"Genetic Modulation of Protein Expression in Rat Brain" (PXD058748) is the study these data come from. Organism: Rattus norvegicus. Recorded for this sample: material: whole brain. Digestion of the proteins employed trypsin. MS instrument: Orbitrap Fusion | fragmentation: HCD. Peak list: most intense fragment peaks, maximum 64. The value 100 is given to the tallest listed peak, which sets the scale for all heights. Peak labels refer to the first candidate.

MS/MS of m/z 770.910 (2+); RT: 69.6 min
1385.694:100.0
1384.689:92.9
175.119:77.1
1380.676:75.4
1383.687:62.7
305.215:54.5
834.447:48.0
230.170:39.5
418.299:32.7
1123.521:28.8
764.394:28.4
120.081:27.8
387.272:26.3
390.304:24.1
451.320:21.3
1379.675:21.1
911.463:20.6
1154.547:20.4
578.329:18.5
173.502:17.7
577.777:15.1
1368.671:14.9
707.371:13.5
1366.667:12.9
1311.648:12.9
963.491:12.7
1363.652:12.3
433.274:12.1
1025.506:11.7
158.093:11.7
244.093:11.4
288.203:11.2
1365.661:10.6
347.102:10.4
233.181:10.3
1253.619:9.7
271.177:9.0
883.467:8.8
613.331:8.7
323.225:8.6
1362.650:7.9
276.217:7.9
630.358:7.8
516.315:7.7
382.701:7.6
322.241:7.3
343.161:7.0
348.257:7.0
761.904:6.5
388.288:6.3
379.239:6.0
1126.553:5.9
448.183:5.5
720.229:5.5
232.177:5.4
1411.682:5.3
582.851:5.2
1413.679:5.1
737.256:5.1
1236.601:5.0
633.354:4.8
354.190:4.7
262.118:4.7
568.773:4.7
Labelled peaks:
y1 +R	175.12
y2 +L	288.20
y3 +V	387.27
y4 +E	516.32
y5 +N	630.36
y7 +GF	834.45
y8 +E	963.49
y9 +C(+57.02)	1123.52
b1 +(+304.21)-L	418.30
b2 +C(+57.02)	578.33
b3 +E	707.37
b4 +G	764.39
b5 +F	911.46
b6 +N	1025.51
b7 +E	1154.55
b8 +V	1253.62
y1-NH3	158.09
y2-NH3	271.18
y5-NH3	613.33
b8-NH3	1236.60
a1	390.30
a5	883.47
a7	1126.55
prec-H2O^2	761.90
int. NEV	343.16
int. C(+57.02)EG	347.10
int. EGFN	448.18
imm F	120.08
intact tag	305.22
Best match: (+304.21)-LC(+57.02)EGFNEVLR (high)
PTMs: a TMTpro tag on the N-terminus and carbamidomethylation on C2
Monoisotopic mass: 1539.8040 Da
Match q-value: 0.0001
Residues whose order the peaks leave open: none